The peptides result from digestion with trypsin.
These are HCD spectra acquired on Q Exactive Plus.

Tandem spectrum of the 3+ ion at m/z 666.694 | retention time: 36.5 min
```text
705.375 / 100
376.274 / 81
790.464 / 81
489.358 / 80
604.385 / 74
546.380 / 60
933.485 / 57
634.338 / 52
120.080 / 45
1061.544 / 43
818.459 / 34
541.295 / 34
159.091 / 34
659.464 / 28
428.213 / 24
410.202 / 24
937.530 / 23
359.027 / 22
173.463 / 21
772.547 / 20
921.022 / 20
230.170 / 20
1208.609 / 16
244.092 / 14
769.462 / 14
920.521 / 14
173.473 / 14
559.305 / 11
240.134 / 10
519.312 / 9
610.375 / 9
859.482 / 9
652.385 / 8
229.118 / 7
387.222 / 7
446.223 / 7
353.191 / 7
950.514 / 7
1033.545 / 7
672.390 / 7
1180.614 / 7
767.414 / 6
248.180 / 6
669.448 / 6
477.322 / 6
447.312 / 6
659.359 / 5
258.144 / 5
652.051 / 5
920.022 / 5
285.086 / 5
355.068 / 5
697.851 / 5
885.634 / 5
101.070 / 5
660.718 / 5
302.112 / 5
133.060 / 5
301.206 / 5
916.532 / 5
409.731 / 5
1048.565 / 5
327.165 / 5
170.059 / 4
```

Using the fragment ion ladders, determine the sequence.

Precursor: m/z 666.694; charge: 3+; neutral mass: 1997.060 Da.

Starting from water plus a proton (19.018), the y series reads from the C-terminus:
y1 376.274: +357.256 = K(+229.16)
y2 489.358: +113.084 = L/I
y3 604.385: +115.027 = D
y4 790.464: +186.079 = W
y5 937.530: +147.066 = F
y7 1180.614: +243.084 = a gap, perhaps D + Q, or E + N, or G + W
Taking the last y ion from MH+ leaves 817.45 = residues left unassigned

Starting from a proton (1.007), the b series reads from the N-terminus:
b1 301.206: +300.199 = A with the terminal +229.16
b3 519.312: +218.106 = a gap, perhaps A + F
b4 634.338: +115.026 = D
b5 705.375: +71.037 = A
b6 818.459: +113.084 = L/I
b7 933.485: +115.026 = D
b8 1061.544: +128.059 = Q
b9 1208.609: +147.065 = F

Sequence with mass gaps: (+229.16)-A[218.106 Da]DALDQFWDLK(+229.16). Mass does not tell L from I, so L stands for either.

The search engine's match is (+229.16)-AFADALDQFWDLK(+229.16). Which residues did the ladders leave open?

The gap of 218.106 is FA, calculated 218.106.
Whole peptide: calculated 1997.066 Da, measured 1997.060.

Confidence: high
Fragment assignments: {"376.274": "y(1)", "489.358": "y(2)", "604.385": "y(3)", "790.464": "y(4)", "937.530": "y(5)", "1180.614": "y(7)", "301.206": "b(1)", "519.312": "b(3)", "634.338": "b(4)", "705.375": "b(5)", "818.459": "b(6)", "933.485": "b(7)", "1061.544": "b(8)", "1208.609": "b(9)", "387.222": "y(4)-NH3++", "1048.565": "y(6)-NH3", "1033.545": "a(8)", "229.118": "internal LD", "244.092": "internal DQ", "302.112": "internal WD", "428.213": "internal ALDQ", "101.070": "Q immonium", "120.080": "F immonium", "159.091": "W immonium", "230.170": "tag ion"}